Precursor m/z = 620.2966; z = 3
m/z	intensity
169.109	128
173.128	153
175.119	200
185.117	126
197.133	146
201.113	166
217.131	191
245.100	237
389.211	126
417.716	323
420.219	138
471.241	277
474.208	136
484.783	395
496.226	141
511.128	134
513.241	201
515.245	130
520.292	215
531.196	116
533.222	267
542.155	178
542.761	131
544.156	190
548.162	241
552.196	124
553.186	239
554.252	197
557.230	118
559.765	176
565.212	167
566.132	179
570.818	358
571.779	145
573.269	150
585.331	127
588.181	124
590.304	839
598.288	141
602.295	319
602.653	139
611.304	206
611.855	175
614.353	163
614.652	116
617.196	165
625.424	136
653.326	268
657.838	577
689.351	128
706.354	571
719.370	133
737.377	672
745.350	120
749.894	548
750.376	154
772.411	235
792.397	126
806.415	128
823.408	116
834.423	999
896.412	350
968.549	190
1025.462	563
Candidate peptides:
* SLSHEVQDEPFGWTAR | 90%
Theoretical neutral mass: 1857.8646 Da
Error: +1.8 ppm
Matched intensity: 30%
Source protein: Nuclease and tudor domain-containing protein (SND1, A0A125YS68)
Stretches of unproven order: S1-E5, Q7-D8, G12-A15
Identified fragments: 173.13 (a2) | 175.12 (y1) | 417.72 (y7 2+) | 554.25 (b5) | 590.30 (y5) | 653.33 (b6) | 737.38 (y6) | 834.42 (y7) | 896.41 (b8) | 1025.46 (b9)

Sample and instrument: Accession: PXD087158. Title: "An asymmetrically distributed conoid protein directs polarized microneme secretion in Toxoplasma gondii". Biological source: Toxoplasma gondii ME49. Sample details: extract: streptavidin enrichment of biotinylated proteins, in-gel tryptic digest. Digestion enzyme: trypsin.